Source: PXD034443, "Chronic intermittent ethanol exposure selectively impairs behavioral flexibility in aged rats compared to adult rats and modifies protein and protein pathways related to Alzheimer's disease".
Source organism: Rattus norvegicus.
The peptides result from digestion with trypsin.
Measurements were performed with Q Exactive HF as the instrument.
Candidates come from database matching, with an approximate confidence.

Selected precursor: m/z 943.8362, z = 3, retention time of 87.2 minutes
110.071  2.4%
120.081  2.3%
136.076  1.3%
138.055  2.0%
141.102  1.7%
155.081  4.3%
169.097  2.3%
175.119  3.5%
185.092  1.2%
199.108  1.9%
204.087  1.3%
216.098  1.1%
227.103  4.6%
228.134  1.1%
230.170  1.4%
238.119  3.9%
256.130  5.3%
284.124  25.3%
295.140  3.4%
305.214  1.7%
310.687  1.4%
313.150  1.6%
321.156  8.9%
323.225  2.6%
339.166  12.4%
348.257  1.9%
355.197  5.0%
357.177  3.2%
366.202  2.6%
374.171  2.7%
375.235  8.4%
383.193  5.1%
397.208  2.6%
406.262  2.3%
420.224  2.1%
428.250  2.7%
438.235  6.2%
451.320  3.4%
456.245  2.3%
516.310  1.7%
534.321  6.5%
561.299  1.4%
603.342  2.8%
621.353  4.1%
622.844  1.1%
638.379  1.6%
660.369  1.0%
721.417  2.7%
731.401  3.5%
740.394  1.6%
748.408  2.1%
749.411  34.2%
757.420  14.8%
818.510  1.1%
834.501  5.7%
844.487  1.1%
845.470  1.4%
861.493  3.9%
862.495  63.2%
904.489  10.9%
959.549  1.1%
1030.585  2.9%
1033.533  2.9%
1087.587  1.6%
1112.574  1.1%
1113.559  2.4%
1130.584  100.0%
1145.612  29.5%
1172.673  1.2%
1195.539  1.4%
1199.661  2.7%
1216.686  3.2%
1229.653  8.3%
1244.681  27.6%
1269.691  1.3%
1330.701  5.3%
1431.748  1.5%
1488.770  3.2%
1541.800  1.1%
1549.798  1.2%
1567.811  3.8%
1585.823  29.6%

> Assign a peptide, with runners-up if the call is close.
(tmtpro)-TQSQLPADVPGTTVPEFPVADSLR
Confidence: 99%

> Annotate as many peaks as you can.
120.081,imm(F)
141.102,PA-CO internal
155.081,PG internal
169.097,PA internal
175.119,y1
199.108,PE-CO internal
216.098,QS internal
227.103,PE internal
238.119,PGT-H2O internal
256.130,PGT internal
284.124,PAD internal
305.214,intact tag
355.197,VPGT internal
357.177,PGTT internal
374.171,PEF internal
375.235,y3
383.193,PADV internal
397.208,LPAD internal
406.262,b1
456.245,PGTTV internal
516.310,b2-H2O
534.321,b2
561.299,y5
603.342,b3-H2O
621.353,b3
660.369,y6
721.417,a4
731.401,b4-H2O
740.394,y7-NH3
749.411,b4
757.420,y7
834.501,a5
844.487,b5-H2O
845.470,b5-NH3
862.495,b5
904.489,y8
959.549,b6
1030.585,b7
1033.533,y9
1112.574,y10-H2O
1113.559,y10-NH3
1130.584,y10
1145.612,b8
1216.686,a9
1229.653,y11
1244.681,b9
1330.701,y12
1431.748,y13
1488.770,y14
1567.811,y15-H2O
1585.823,y15

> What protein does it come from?
DOP1 leucine zipper like protein B (Dop1b, A0ABK0LFK5), residues 2264 to 2287; it is shared, with other genes numbering 1.

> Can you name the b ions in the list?
b1, b2, b3, b4, b5, b6, b7, b8 and b9.